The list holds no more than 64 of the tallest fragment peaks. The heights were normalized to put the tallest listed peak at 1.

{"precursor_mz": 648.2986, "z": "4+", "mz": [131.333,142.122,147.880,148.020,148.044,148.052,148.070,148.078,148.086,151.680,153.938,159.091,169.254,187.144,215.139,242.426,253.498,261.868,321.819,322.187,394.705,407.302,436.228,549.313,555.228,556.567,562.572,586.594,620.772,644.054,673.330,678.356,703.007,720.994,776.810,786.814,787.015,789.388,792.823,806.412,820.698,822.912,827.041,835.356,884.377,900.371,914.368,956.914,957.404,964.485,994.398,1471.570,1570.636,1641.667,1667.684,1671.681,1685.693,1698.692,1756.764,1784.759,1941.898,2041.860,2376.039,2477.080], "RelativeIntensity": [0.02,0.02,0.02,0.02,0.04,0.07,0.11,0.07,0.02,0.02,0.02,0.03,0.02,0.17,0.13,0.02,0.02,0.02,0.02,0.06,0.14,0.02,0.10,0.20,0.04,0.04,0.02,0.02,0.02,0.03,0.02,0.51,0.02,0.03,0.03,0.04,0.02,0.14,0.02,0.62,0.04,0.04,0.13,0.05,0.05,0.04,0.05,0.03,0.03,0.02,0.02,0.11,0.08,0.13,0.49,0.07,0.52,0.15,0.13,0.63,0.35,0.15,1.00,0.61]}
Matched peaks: y2 +FR = 322.187; y3 +N = 436.228; y4 +L = 549.313; y5 +E = 678.356; y6 +Q = 806.412; y21 = 2376.039; y22 +T = 2477.080; b2 +IT = 215.139; b15++ = 792.823; b16 +T = 1685.693; b17 +V = 1784.759; b18++ +Q = 956.914; b19 +E = 2041.860; y6-NH3 = 789.388; y6-H2O++ = 394.705; b16-H2O = 1667.684; b17-NH3++ = 884.377; a2 = 187.144; a17 = 1756.764
Possible peptides:
1. ITSENPDEGFKPSSGTVQELNFR plus a calcium ion in place of two protons (+37.947 Da), site not determined [40%]

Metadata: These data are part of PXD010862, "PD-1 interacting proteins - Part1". Derived from Mus musculus. The sample: material: CD4+ effector T cells; extract: Strep-Tactin affinity purification of PD-1 complexes. Proteins were proteolysed with trypsin. The measurements were made on Orbitrap Fusion Lumos. Fragment m/z values are singly charged equivalents where a charge could be assigned, and as recorded otherwise.